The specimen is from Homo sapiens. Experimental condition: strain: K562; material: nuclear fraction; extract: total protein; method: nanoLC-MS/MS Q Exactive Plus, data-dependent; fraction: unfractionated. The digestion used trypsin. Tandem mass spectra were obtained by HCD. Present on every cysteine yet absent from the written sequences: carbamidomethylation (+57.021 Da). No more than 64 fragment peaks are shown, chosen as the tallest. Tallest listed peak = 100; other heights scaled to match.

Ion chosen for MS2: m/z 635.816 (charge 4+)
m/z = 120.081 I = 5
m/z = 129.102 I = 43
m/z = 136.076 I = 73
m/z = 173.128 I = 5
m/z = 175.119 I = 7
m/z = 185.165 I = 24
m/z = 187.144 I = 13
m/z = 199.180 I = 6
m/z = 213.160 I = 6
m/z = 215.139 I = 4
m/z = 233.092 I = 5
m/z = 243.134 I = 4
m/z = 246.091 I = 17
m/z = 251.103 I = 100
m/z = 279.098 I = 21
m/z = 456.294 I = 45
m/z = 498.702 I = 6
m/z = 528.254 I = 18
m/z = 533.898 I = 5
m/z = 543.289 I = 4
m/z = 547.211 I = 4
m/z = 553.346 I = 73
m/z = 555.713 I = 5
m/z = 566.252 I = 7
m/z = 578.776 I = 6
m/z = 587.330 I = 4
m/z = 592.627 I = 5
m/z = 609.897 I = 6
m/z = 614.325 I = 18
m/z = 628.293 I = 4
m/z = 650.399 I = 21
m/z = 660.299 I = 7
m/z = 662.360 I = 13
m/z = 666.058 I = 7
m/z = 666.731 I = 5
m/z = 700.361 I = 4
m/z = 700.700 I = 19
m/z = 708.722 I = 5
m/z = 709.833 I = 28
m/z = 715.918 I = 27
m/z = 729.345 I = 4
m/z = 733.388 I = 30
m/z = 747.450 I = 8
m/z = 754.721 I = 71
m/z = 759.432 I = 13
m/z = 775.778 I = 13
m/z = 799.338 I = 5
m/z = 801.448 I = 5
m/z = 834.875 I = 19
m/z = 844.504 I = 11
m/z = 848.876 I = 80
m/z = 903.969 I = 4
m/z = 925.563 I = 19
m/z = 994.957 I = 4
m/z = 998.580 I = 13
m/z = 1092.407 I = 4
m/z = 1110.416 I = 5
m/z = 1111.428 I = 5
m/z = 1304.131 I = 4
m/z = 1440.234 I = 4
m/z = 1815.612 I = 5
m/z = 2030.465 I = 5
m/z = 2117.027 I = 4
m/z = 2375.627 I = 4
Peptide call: DYYDRM(+15.99)YSYPARVPPPPPIAR (firm)
Formula: C117H170N30O32S | Theoretical neutral mass: 2539.2318 Da | Matched intensity: 57% | Protein match: Heterogeneous nuclear ribonucleoproteins C1/C2 (HNRNPC, P07910) | Protein's organism: Homo sapiens | Measured neutral mass: 2539.235 Da | Stretches of unproven order: D1-Y2, D4-Y7, Y9-R12, P18-A20
Matched peaks: 136.08 -> imm(Y), 175.12 -> y1, 251.10 -> a2, 279.10 -> b2, 456.29 -> y4, 553.35 -> y5, 555.71 -> b8²⁺, 566.25 -> b13³⁺, 650.40 -> y6, 700.36 -> y18³⁺, 715.92 -> y13²⁺, 747.45 -> y7, 754.72 -> y19³⁺, 759.43 -> y14²⁺, 799.34 -> b12²⁺, 844.50 -> y8, 848.88 -> b13²⁺, 1092.41 -> b8-H2O, 1110.42 -> b8, 1111.43 -> b8 isotope